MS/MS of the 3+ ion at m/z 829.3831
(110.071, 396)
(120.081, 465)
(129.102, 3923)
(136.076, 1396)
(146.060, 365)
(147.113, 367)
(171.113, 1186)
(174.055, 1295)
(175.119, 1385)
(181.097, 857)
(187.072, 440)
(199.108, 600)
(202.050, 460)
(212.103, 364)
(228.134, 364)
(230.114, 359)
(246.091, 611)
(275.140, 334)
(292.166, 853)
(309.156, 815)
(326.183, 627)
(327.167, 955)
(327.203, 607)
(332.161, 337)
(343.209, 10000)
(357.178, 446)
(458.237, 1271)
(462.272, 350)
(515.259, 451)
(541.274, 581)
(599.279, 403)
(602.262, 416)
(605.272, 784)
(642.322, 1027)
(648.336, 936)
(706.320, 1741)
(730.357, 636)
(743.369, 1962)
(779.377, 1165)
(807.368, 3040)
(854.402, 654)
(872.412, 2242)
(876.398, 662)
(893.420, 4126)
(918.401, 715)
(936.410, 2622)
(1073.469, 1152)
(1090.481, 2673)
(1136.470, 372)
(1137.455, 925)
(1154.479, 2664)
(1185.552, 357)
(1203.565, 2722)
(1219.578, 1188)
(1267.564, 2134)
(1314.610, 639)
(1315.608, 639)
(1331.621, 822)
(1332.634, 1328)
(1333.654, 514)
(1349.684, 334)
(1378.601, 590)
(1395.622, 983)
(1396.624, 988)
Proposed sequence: YKGLGEM[Oxidation]NPTQLW[Oxidation]ETTM[Oxidation]DPAR 60%; else YKGLGEMNP[Oxidation]TQLW[Oxidation]ETTM[Oxidation]DPAR 40%
Too few site-determining ions to place the modification firmly.
Neutral mass: 2485.127 Da
Fragment assignments (best match):
* 175.119 = y1
* 343.209 = y3
* 458.237 = y4
* 605.272 = y5
* 706.320 = y6
* 807.368 = y7
* 936.410 = y8
* 292.166 = b2
* 462.272 = b4
* 648.336 = b6
* 326.183 = y3-17
* 541.274 = y5-64
* 642.322 = y6-64
* 743.369 = y7-64
* 872.412 = y8-64
* 918.401 = y8-18
* 275.140 = b2-17
* 332.161 = b3-17
* 1090.481 = b10-17
* 1331.621 = b12-17
* 228.134 = internal GLG
* 309.156 = internal PTQ-18
* 327.167 = internal PTQ
* 357.178 = internal GLGE
* 136.076 = imm(Y)
* 1332.634 = b12-17 13C
* 1333.654 = b12-17 13C2

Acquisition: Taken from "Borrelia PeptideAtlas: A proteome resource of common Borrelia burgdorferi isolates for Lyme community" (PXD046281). Species: Borreliella burgdorferi. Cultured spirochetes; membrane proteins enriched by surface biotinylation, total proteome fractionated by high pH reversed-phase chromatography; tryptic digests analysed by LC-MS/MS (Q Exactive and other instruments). Sample details: run type: fraction series; strain: B31-5A4; extract: total proteome, high pH reversed-phase fractionation; fraction: fraction 6.